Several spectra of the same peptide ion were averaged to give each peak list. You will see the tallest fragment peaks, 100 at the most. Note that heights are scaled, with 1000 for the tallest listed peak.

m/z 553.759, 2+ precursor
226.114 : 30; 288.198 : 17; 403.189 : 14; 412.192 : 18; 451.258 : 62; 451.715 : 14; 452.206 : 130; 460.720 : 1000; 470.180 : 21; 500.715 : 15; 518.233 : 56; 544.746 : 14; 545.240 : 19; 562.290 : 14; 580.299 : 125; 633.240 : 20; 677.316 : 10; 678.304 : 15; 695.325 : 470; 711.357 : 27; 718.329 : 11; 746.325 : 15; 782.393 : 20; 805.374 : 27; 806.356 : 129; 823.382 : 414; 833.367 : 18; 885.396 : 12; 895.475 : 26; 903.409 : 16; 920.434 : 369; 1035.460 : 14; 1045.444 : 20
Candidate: ADPQDEYLR (confident, 99%)
Chemical formula: C47H71N13O18 | Monoisotopic mass: 1105.5040 Da | Cleavages seen: 7 of 8
Matched peaks: 460.720 -> y7(2+), 695.325 -> y5, 823.382 -> y6, 920.434 -> y7, 452.206 -> y7-NH3(2+), 806.356 -> y6-NH3, 580.299 -> y4, 451.258 -> y3, 518.233 -> y8(2+), 226.114 -> PQ internal, 805.374 -> y6-H2O, 470.180 -> PQDE internal, 633.240 -> PQDEY internal, 545.240 -> precursor-NH3(2+), 288.198 -> y2, 903.409 -> y7-NH3, 746.325 -> PQDEYL internal, 678.304 -> y5-NH3, 1035.460 -> y8, 562.290 -> y4-H2O, 544.746 -> precursor-H2O(2+), 451.715 -> y7-H2O(2+), 403.189 -> y6-H2O(2+), 677.316 -> y5-H2O

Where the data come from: Species of origin: Zea mays. Frag. method: CID.